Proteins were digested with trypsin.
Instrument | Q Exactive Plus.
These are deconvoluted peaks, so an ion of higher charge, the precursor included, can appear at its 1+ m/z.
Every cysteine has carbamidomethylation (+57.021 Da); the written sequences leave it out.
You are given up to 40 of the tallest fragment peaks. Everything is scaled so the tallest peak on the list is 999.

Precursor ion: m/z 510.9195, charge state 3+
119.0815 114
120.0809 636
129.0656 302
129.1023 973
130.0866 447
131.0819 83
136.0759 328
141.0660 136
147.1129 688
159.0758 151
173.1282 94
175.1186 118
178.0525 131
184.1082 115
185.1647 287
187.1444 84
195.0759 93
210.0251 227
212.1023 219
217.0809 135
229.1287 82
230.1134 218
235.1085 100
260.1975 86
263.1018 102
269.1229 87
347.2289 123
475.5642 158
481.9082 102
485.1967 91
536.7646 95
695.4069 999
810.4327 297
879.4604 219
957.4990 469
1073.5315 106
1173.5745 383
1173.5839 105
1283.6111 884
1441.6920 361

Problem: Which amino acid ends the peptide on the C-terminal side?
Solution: Lysine, i.e. K.

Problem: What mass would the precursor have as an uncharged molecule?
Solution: Take the m/z, subtract 1.00728, multiply what remains by 3, and you get 1529.737 Da.

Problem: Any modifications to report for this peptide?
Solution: Negative.

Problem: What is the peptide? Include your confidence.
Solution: AGTQTDFDGKYSIK
Probability correct: 0.99
Not ruled out: nothing close

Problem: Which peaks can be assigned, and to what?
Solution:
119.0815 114 n/a
120.0809 636 immonium F
129.0656 302 b2
129.1023 973 y1-H2O
130.0866 447 y1-NH3
131.0819 83 internal GT-CO
136.0759 328 immonium Y
141.0660 136 internal GT-H2O
147.1129 688 y1
159.0758 151 internal GT
173.1282 94 n/a
175.1186 118 n/a
178.0525 131 n/a
184.1082 115 n/a
185.1647 287 n/a
187.1444 84 n/a
195.0759 93 n/a
210.0251 227 n/a
212.1023 219 b3-H2O
217.0809 135 internal TD
229.1287 82 n/a
230.1134 218 b3
235.1085 100 internal DF-CO
260.1975 86 y2
263.1018 102 internal DF
269.1229 87 n/a
347.2289 123 y3
475.5642 158 n/a
481.9082 102 n/a
485.1967 91 n/a
536.7646 95 y9++
695.4069 999 y6
810.4327 297 y7
879.4604 219 n/a
957.4990 469 y8
1073.5315 106 n/a
1173.5745 383 y10
1173.5839 105 n/a
1283.6111 884 y11-H2O
1441.6920 361 y13-H2O